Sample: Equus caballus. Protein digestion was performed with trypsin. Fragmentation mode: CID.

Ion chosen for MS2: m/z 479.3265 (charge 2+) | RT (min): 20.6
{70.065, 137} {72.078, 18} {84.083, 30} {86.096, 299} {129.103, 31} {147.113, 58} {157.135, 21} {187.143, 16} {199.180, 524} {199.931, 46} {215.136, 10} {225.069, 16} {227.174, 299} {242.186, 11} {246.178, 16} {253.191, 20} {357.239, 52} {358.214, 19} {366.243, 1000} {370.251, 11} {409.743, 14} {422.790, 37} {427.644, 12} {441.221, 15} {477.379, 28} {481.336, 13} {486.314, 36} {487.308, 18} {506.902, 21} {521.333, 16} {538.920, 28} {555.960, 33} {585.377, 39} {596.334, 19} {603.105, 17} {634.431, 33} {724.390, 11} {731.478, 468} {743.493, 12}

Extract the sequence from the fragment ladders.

Precursor m/z 479.3265 at 2+ works out to 956.638 Da neutral mass.

We read the y series from the C-terminus, starting from water plus a proton (19.018):
y1 147.113: +128.095 = K
y2 246.178: +99.065 = V
y ion 634.431: +388.253 = a stretch that the mass alone does not identify
y ion 731.478: +97.047 = P
Interval from the last y ion to the full peptide (MH+): 226.17 = perhaps L/I + L/I

What the steps support is [226.17]P[388.253]VK; they leave the rest open.

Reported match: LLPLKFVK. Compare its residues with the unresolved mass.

LL accounts for the 226.17 gap (calc. 226.168).
LKF accounts for the 388.253 gap (calc. 388.247).
The whole peptide comes to 956.642 Da, against 956.638 measured.

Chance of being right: 98%
Assignments:
ion	m/z
y1	147.113
y2	246.178
y5	634.431
y6	731.478
y6++	366.243
y7++	422.790
b2	227.174
y1-H2O	129.103
a2	199.180
internal-LK	242.186
internal-PLKFV	585.377
imm(P)	70.065
imm(V)	72.078
imm(L/I)	86.096